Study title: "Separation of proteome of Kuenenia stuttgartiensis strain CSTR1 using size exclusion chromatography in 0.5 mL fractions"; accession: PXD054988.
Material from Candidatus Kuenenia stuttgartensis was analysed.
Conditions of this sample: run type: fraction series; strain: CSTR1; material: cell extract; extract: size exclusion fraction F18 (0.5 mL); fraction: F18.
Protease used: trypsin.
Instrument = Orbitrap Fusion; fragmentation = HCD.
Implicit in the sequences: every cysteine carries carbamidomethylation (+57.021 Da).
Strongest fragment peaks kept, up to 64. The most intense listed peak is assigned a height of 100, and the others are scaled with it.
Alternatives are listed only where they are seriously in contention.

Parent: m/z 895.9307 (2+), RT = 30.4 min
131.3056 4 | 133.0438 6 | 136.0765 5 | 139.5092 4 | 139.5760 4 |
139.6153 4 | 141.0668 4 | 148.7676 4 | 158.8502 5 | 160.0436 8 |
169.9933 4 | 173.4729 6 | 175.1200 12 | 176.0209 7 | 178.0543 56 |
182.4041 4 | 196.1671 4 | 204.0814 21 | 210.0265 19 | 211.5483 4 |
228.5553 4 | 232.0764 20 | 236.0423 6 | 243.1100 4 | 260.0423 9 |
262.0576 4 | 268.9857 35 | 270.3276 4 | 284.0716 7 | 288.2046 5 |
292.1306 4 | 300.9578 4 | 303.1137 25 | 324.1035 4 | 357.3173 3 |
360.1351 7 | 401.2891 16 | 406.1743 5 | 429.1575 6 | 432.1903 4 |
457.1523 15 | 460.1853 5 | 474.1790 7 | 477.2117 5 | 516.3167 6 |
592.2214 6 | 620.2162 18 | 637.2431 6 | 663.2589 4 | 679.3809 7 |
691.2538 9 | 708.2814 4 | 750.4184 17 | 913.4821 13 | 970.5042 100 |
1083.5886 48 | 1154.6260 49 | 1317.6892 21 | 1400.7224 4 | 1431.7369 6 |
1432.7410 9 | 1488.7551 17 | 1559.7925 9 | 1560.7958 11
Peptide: CAAGNYAIGYAYDLIR, probability 0.99
Modifications: only the fixed ones
Molecular formula: C80H119N21O24S
Error: +0.6 ppm
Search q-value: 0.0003
Organism: Kuenenia stuttgartiensis
Neutral mass: 1789.847 Da
Order not shown by the fragments: C1-A2
Fragment ions:
970.5042 y8
1154.6260 y10
1083.5886 y9
303.1137 b3
1317.6892 y11
204.0814 a2
232.0764 b2
620.2162 b6-NH3
1488.7551 y13
750.4184 y6
401.2891 y3
457.1523 b5-NH3
913.4821 y7
175.1200 y1
1560.7958 y14 isotope
1559.7925 y14
691.2538 b7-NH3
1432.7410 y12 isotope
679.3809 y5
360.1351 b4
474.1790 b5
637.2431 b6
1431.7369 y12
516.3167 y4
133.0438 a1
406.1743 AGNY internal
136.0765 immonium Y
288.2046 y2
708.2814 b7
243.1100 AGN internal
292.1306 GYA internal